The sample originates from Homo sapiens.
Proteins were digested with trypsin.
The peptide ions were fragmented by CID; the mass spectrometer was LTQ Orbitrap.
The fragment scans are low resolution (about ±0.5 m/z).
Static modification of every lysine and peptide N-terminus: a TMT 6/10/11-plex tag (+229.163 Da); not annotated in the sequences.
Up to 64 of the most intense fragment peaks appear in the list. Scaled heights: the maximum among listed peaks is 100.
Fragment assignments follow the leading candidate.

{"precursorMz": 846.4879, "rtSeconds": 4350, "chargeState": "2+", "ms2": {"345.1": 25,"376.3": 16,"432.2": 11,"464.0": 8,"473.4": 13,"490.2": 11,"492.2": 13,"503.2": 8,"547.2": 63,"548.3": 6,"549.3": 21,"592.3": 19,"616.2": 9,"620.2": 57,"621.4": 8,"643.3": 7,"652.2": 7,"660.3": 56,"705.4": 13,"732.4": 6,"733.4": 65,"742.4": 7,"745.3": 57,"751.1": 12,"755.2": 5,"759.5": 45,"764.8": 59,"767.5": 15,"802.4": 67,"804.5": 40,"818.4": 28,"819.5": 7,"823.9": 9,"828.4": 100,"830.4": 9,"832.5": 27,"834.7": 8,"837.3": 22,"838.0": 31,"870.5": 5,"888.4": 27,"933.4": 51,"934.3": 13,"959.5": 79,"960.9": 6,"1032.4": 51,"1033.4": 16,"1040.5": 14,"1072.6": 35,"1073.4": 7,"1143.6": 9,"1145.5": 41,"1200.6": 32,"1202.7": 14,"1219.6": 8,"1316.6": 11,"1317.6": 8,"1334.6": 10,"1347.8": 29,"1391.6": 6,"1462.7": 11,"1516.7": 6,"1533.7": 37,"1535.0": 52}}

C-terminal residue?
Lysine, i.e. K.

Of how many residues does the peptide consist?
Residues: 12.

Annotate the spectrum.
y1 +K (376.3), y2 +N (490.2), y3 +G (547.2), y4 +I (660.3), y5 +V (759.5), y6 +E (888.4), y7 +A (959.5), y8 +I (1072.6), y9 +A (1143.6), y10 +G (1200.6), y11 +F (1347.8), b1 +D (345.1), b2 +F (492.2), b3 +G (549.3), b4 +A (620.2), b5 +I (733.4), b6 +A (804.5), b7 +E (933.4), b8 +V (1032.4), b9 +I (1145.5), b10 +G (1202.7), b11 +N (1316.6), y4-17 (643.3), y5-17 (742.4), y6-18 (870.5), a5 (705.4), prec-18^2+ (837.3), y3 13C (548.3), b4 13C (621.4), b7 13C (934.3), b8 13C (1033.4), y8 13C (1073.4), b11 13C (1317.6)

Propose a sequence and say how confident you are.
{"DFGAIAEVIGNK": "99%"}

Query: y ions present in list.
y1, y2, y3, y4, y5, y6, y7, y8, y9, y10 and y11.